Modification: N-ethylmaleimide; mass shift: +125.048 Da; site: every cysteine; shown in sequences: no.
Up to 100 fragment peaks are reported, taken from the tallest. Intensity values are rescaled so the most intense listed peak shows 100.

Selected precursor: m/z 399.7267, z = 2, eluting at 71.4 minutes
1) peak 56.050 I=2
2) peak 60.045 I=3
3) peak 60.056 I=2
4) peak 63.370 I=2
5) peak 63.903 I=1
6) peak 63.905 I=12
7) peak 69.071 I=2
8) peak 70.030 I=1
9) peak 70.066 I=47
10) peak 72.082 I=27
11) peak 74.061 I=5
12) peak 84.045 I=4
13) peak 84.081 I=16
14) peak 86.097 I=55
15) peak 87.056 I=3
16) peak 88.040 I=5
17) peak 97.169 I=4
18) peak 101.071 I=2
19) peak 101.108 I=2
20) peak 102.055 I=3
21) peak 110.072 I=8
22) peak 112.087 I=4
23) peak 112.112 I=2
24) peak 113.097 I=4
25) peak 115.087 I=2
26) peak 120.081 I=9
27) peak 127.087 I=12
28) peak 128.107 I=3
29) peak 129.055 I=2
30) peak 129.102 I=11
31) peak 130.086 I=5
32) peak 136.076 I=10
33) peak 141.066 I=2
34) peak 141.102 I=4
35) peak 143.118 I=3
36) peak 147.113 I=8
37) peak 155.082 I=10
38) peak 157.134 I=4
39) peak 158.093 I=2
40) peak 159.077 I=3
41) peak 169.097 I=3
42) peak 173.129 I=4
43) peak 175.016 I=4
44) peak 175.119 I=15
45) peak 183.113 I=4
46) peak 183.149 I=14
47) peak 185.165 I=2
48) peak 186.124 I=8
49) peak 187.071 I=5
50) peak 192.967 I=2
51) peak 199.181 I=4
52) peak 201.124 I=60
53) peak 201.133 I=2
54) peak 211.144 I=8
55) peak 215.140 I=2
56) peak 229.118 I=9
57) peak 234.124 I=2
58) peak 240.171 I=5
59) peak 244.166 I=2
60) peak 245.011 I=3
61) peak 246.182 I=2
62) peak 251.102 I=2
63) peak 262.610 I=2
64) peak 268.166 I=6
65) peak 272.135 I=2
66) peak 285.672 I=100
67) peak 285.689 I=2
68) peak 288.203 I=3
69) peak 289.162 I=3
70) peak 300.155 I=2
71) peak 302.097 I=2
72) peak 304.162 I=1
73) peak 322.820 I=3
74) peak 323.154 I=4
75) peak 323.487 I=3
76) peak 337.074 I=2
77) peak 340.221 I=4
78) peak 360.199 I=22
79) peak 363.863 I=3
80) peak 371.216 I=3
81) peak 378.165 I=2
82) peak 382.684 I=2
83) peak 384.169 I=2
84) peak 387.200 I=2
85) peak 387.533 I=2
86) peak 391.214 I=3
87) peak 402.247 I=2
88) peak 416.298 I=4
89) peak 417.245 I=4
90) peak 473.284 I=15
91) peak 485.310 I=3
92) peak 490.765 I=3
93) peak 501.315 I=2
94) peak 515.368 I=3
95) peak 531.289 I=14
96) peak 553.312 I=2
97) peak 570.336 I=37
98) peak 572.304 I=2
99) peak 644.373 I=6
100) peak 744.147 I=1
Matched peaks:
mz,ion
175.12,y1
289.16,y2
360.20,y3
473.28,y4
570.34,y5
285.67,y5²⁺
229.12,b2
158.09,y1-NH3
272.14,y2-NH3
553.31,y5-NH3
88.04,a1
201.12,a2
391.21,p-NH3²⁺
183.15,internal-LP-CO
211.14,internal-LP
70.07,Imm-P
86.10,Imm-L/I
87.06,Imm-N
112.09,Imm-R-NH3
Ranked matches: {"DLPLANR": "very likely"}
Mods: none; Elemental formula: C34H59N11O11; Precursor error: -0.9 ppm; Precursor neutral mass: 797.439 Da; Order taken from the database: D1-L2

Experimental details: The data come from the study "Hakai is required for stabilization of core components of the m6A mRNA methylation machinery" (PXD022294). Taxonomy: Drosophila melanogaster. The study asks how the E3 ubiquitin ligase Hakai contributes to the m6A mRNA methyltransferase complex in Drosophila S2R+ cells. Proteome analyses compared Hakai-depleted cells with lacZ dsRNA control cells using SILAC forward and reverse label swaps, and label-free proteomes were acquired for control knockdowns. Recorded for this sample: strain: S2R+; material: cells; genotype: control knockdown (lacZ dsRNA). Peptides were generated by digestion with trypsin. Tandem mass spectra were obtained on Q Exactive Plus by means of HCD fragmentation.